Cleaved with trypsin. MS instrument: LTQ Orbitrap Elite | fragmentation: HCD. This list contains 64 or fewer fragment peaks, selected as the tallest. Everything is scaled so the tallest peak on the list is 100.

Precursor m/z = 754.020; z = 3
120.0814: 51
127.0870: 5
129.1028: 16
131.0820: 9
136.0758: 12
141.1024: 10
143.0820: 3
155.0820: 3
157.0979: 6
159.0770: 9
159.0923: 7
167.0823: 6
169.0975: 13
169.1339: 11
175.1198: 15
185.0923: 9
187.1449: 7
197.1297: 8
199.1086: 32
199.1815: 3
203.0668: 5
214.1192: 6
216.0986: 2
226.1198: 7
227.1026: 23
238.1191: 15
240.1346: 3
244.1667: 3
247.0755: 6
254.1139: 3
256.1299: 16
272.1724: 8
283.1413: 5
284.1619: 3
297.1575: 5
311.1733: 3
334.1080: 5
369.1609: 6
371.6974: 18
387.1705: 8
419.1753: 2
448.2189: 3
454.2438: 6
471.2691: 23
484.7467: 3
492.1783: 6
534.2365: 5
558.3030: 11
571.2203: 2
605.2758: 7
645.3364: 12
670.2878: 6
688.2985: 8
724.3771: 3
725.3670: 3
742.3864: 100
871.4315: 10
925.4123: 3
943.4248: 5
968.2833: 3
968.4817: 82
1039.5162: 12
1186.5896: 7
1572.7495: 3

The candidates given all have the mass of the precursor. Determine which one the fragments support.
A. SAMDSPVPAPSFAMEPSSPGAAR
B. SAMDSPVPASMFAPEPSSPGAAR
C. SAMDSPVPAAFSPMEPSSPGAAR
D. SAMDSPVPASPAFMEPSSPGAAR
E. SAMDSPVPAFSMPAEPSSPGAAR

SAMDSPVPASMFAPEPSSPGAAR, choice B.

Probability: 99%
Assigned peaks: 175.1198 is y1, 471.2691 is y5, 558.3030 is y6, 645.3364 is y7, 742.3864 is y8, 371.6974 is y8 2+, 871.4315 is y9, 968.4817 is y10, 484.7467 is y10 2+, 1039.5162 is y11, 1186.5896 is y12, 1572.7495 is y16, 159.0770 is b2, 492.1783 is b5, 688.2985 is b7, 943.4248 is b10, 454.2438 is y5-NH3, 724.3771 is y8-H2O, 725.3670 is y8-NH3, 571.2203 is b6-H2O, 670.2878 is b7-H2O, 925.4123 is b10-H2O, 131.0820 is a2, 127.0870 is PG-CO internal, 141.1024 is PA-CO internal, 143.0820 is AA internal, 155.0820 is PG internal, 157.0979 is SP-CO internal, 167.0823 is SP-H2O internal, 169.0975 is PA internal, 169.1339 is PV-CO internal, 185.0923 is SP internal, 197.1297 is PV internal, 199.1086 is PE-CO internal, 203.0668 is DS internal, 226.1198 is PGA internal, 227.1026 is PE internal, 238.1191 is PAS-H2O internal, 247.0755 is MD internal, 256.1299 is PAS internal, 284.1619 is SPV internal, 297.1575 is PGAA internal, 334.1080 is MDS internal, 387.1705 is PASM internal, 534.2365 is PASMF internal, 605.2758 is PASMFA internal, 120.0814 is F immonium